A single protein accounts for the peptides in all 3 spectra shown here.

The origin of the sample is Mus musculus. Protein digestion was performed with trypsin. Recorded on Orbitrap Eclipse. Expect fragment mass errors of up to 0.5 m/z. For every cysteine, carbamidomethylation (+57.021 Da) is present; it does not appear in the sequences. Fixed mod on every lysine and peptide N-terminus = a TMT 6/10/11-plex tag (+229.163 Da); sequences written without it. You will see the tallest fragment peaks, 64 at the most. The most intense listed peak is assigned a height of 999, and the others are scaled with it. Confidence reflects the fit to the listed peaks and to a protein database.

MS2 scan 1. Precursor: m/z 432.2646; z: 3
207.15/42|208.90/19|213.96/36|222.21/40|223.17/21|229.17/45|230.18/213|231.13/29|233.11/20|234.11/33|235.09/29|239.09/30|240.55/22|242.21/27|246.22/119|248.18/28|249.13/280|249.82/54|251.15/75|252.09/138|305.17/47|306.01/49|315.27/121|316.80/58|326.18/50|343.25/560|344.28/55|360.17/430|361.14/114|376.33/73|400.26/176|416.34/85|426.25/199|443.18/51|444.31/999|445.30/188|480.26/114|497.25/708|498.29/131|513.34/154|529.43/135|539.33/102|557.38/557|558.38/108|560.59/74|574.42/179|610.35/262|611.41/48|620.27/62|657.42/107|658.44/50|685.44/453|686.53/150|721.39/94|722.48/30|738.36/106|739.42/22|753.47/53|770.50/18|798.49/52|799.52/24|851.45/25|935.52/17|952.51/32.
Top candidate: LTLQIHNAR
Estimated probability: 99%
Fragment ions:
246.22,y2
360.17,y3
497.25,y4
249.13,y4^2+
610.35,y5
738.36,y6
851.45,y7
952.51,y8
444.31,b2
557.38,b3
685.44,b4
798.49,b5
400.26,b5^2+
935.52,b6
229.17,y2-NH3
480.26,y4-NH3
721.39,y6-NH3
539.33,b3-H2O
315.27,a1
416.34,a2
529.43,a3
343.25,b1 or b4^2+
426.25,y7^2+ or b2-H2O
361.14,y3 isotope
445.30,b2 isotope
498.29,y4 isotope
558.38,b3 isotope
611.41,y5 isotope
686.53,b4 isotope
722.48,y6-NH3 isotope
739.42,y6 isotope
799.52,b5 isotope

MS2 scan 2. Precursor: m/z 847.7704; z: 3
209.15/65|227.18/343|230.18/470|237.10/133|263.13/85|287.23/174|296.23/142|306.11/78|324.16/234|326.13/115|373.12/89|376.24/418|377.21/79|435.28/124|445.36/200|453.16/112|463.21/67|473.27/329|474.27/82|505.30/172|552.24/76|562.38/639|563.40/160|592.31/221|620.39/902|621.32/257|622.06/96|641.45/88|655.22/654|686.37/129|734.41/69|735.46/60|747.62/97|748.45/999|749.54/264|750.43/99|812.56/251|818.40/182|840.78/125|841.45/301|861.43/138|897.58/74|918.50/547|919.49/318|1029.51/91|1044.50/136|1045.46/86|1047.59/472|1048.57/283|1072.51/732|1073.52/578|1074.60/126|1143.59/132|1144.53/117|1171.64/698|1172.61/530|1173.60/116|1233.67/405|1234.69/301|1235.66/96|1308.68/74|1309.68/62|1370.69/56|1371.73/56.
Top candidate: GWFPEPEVHWEGIWGEK
Estimated probability: 99%
Fragment ions:
376.24,y1
505.30,y2
562.38,y3
748.45,y4
861.43,y5
918.50,y6
1047.59,y7
1233.67,y8
1370.69,y9
641.45,y14^3+
287.23,b1
473.27,b2
620.39,b3
1072.51,b7
1171.64,b8
1308.68,b9
655.22,b9^2+
812.56,b11^2+
840.78,b12^2+
897.58,b13^2+
1029.51,y7-H2O
445.36,a2
592.31,a3
377.21,y1 isotope
474.27,b2 isotope
563.40,y3 isotope
621.32,b3 isotope
749.54,y4 isotope
919.49,y6 isotope
1048.57,y7 isotope
1073.52,b7 isotope
1172.61,b8 isotope
1234.69,y8 isotope
1309.68,b9 isotope
1371.73,y9 isotope

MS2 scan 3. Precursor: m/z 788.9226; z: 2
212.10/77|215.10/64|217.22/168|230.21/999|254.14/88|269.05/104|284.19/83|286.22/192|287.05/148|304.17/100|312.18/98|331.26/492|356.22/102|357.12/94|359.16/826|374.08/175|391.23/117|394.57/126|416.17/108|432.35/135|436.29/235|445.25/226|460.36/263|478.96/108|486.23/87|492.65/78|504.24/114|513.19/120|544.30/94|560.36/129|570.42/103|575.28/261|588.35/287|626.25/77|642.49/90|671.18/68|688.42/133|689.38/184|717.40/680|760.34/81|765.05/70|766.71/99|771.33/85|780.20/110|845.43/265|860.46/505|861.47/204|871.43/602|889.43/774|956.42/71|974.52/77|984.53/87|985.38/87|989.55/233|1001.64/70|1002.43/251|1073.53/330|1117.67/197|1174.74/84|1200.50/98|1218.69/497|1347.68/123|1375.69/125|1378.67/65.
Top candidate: ETQEATIALSER
Estimated probability: 99%
Fragment ions:
304.17,y2
391.23,y3
504.24,y4
575.28,y5
688.42,y6
860.46,y8
989.55,y9
1117.67,y10
1218.69,y11
359.16,b1
460.36,b2
588.35,b3
717.40,b4
889.43,b6
1002.43,b7
1073.53,b8
374.08,y3-NH3
771.33,b5-NH3
871.43,b6-H2O
984.53,b7-H2O
331.26,a1
432.35,a2
560.36,a3
689.38,a4
760.34,a5
974.52,a7
486.23,y4-H2O or y9-H2O^2+
780.20,precursor-H2O^2+
861.47,y8 isotope

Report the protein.
Butyrophilin-like protein 2 (Btnl2, O70355).

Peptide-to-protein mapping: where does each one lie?
GWFPEPEVHWEGIWGEK (168-184), ETQEATIALSER (227-238), LTLQIHNAR (324-332).

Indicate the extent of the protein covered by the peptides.
38 of 454 residues (8%).